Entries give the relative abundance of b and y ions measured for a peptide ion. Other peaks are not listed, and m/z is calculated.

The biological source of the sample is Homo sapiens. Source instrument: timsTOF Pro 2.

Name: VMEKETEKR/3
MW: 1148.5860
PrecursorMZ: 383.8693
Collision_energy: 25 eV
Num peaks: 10
267.156 552 y4++
303.214 129 y2
395.725 552 y6++
432.257 576 y3
460.246 999 y7++
533.304 517 y4
617.296 329 b5
662.347 846 y5
790.442 540 y6
919.484 576 y7

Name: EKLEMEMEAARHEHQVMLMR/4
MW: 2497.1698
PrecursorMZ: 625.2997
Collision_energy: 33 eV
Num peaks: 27
258.145 674 b2
371.229 253 b3
419.243 132 y3
457.739 289 y7++
546.241 710 b9++
550.284 277 y4
590.789 325 y9++
631.312 530 b5
649.352 734 y5
668.840 120 y10++
704.358 120 y11++
739.877 662 y12++
760.355 433 b6
777.411 999 y6
804.398 481 y13++
861.390 759 b14++
869.919 698 y14++
914.470 265 y7
925.420 782 b15++
934.440 842 y15++
999.960 265 y16++
1040.474 132 b17++
1043.512 265 y8
1064.481 301 y17++
1121.023 806 y18++
1180.571 120 y9
1318.613 120 b11

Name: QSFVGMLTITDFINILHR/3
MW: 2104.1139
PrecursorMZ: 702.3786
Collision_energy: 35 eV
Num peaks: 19
312.178 983 y2
363.166 875 b3
425.262 765 y3
462.235 156 b4
519.256 406 b5
538.346 484 y4
564.812 937 y9++
621.354 656 y10++
650.297 578 b6
652.389 609 y5
728.420 953 y12++
765.473 921 y6
822.451 640 y14++
864.428 546 b8
912.541 999 y7
1027.568 156 y8
1128.616 656 y9
1241.700 687 y10
1342.748 484 y11

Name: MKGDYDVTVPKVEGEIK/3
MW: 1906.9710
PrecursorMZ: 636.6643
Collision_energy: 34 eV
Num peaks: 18
260.197 171 y2
446.261 623 y4
450.263 470 y8++
575.304 384 y5
595.254 222 b5
674.372 470 y6
710.281 205 b6
738.901 171 y13++
796.414 478 y14++
802.467 85 y7
809.350 205 b7
824.925 999 y15++
888.973 794 y16++
899.520 555 y8
910.398 239 b8
998.588 256 y9
1009.466 273 b9
1099.636 393 y10